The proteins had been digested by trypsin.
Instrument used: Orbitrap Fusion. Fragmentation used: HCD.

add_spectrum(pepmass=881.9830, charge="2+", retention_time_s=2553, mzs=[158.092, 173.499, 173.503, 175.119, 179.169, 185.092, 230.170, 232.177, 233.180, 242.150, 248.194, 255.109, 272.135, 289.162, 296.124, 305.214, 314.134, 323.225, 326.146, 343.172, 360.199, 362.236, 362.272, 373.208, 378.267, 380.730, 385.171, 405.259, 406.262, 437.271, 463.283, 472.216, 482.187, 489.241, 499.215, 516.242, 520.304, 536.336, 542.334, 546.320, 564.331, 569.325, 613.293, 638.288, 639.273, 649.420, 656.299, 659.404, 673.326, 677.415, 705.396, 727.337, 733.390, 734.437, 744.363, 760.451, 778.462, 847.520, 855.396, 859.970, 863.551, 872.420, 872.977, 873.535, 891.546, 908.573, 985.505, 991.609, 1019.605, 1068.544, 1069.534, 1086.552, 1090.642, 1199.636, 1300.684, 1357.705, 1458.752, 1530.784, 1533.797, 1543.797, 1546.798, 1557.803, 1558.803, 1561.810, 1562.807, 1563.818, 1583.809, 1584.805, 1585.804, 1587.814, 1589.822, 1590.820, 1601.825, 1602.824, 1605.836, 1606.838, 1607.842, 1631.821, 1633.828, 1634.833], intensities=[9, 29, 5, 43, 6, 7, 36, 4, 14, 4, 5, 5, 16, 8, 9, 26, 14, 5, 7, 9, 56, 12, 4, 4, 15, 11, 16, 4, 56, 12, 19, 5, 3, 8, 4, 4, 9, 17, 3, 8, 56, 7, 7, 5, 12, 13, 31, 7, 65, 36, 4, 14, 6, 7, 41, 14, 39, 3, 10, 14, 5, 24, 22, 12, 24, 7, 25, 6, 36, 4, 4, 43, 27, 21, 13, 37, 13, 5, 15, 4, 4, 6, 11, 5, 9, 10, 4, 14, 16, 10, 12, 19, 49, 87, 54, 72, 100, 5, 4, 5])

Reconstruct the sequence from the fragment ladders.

Converting the precursor at m/z 881.9830 (2+) to neutral mass gives 1761.951 Da.

y series, read from the C-terminus, starting from water plus a proton (19.018):
y1 175.119: +156.101 = R
y2 289.162: +114.043 = N
y3 360.199: +71.037 = A
y4 489.241: +129.042 = E
y6 673.326: +184.085 = possibly P + S (order not shown)
y7 744.363: +71.037 = A
y8 872.420: +128.057 = Q
y9 985.505: +113.085 = L/I
y10 1086.552: +101.047 = T
y11 1199.636: +113.084 = L/I
y12 1300.684: +101.048 = T
y13 1357.705: +57.021 = G
Between the last y ion and the whole peptide (MH+): 405.25 = T with the terminal +304.21

b series from the N-terminal end, starting value H+ (1.007):
b1 406.262: +405.255 = T with the terminal +304.21
b2 463.283: +57.021 = G
b3 564.331: +101.048 = T
b4 677.415: +113.084 = L/I
b5 778.462: +101.047 = T
b6 891.546: +113.084 = L/I
b7 1019.605: +128.059 = Q
b8 1090.642: +71.037 = A

Sequence with mass gaps: (+304.21)-TGTLTLQA<184.085>EANR. Each L may be isoleucine.

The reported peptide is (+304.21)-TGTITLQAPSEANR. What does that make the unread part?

184.085 Da is PS, whose residues add up to 184.085.
Total: 1761.955 Da calculated, 1761.951 Da from the precursor.

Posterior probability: 99%
Annotation: {"158.092": "y1-NH3", "175.119": "y1", "185.092": "int PS", "242.150": "int LQ", "272.135": "y2-NH3", "289.162": "y2", "296.124": "int PSE-H2O", "305.214": "tag ion", "314.134": "int PSE", "343.172": "y3-NH3", "360.199": "y3", "373.208": "int GTIT", "378.267": "a1", "385.171": "int APSE", "406.262": "b1", "463.283": "b2", "472.216": "y4-NH3", "489.241": "y4", "499.215": "int PSEAN", "536.336": "a3", "546.320": "b3-H2O", "564.331": "b3", "649.420": "a4", "656.299": "y6-NH3", "659.404": "b4-H2O", "673.326": "y6", "677.415": "b4", "727.337": "y7-NH3", "744.363": "y7", "760.451": "b5-H2O", "778.462": "b5", "855.396": "y8-NH3", "863.551": "a6", "872.420": "y8", "872.977": "prec-H2O(2+)", "873.535": "b6-H2O", "891.546": "b6", "985.505": "y9", "991.609": "a7", "1019.605": "b7", "1068.544": "y10-H2O", "1069.534": "y10-NH3", "1086.552": "y10", "1090.642": "b8", "1199.636": "y11", "1300.684": "y12", "1357.705": "y13"}